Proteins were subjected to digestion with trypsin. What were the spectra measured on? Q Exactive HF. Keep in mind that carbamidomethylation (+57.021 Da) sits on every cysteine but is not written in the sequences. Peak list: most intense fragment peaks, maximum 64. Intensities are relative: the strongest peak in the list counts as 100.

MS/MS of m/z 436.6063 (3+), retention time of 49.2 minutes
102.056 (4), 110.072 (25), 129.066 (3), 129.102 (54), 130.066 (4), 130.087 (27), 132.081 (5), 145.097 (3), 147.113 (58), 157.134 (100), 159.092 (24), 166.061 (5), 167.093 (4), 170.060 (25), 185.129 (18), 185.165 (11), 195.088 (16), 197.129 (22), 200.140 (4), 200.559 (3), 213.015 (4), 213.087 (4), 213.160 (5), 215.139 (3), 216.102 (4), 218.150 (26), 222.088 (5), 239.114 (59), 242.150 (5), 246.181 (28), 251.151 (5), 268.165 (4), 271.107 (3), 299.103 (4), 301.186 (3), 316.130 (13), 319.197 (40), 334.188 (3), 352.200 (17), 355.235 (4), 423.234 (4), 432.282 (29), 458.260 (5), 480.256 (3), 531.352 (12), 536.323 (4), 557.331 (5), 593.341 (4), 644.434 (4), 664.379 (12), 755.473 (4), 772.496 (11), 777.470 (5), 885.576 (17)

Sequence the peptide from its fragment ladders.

Precursor neutral mass is 1306.797 Da (m/z 436.6063, charge state 3+).

From a start of water plus a proton (19.018), the y ions read from the C-terminal end:
y1 147.113: +128.095 = K
y2 218.150: +71.037 = A
y3 319.197: +101.047 = T
y4 432.282: +113.085 = L/I
y5 531.352: +99.070 = V
y6 644.434: +113.082 = L/I
y7 772.496: +128.062 = Q
y8 885.576: +113.080 = L/I
Delta (MH+ - last y): 422.23 = a gap (residues unknown)

b series (read from the N-terminus; start 1.007, a proton):
b2 185.129: +184.122 = a gap that fits A + L/I (order open)
b4 423.234: +238.105 = a gap that fits H + T (order open)
b5 536.323: +113.089 = L/I
b6 664.379: +128.056 = Q
b7 777.470: +113.091 = L/I

What the steps support is <gap 184.122><gap 238.105>LQLVLTAK; they leave the rest open. L = Leu or Ile.

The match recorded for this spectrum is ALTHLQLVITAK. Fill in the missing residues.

184.122: AL, 184.121 by calculation
238.105: TH, 238.107 by calculation
The peptide's calculated mass is 1306.797 Da.

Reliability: confident, 99%
Fragment annotation: 110.072 is immonium H; 129.102 is y1-H2O; 130.087 is y1-NH3; 147.113 is y1; 157.134 is a2; 185.129 is b2; 185.165 is internal LV-CO; 197.129 is internal LT-H2O; 200.140 is y2-H2O; 213.160 is internal LV; 215.139 is internal LT; 218.150 is y2; 239.114 is internal TH; 242.150 is internal LQ; 251.151 is internal HL; 268.165 is b3-H2O; 301.186 is y3-H2O; 319.197 is y3; 334.188 is internal LTH-H2O; 352.200 is internal LTH; 355.235 is internal LQL; 423.234 is b4; 432.282 is y4; 480.256 is internal THLQ; 531.352 is y5; 536.323 is b5; 644.434 is y6; 664.379 is b6; 755.473 is y7-NH3; 772.496 is y7; 777.470 is b7; 885.576 is y8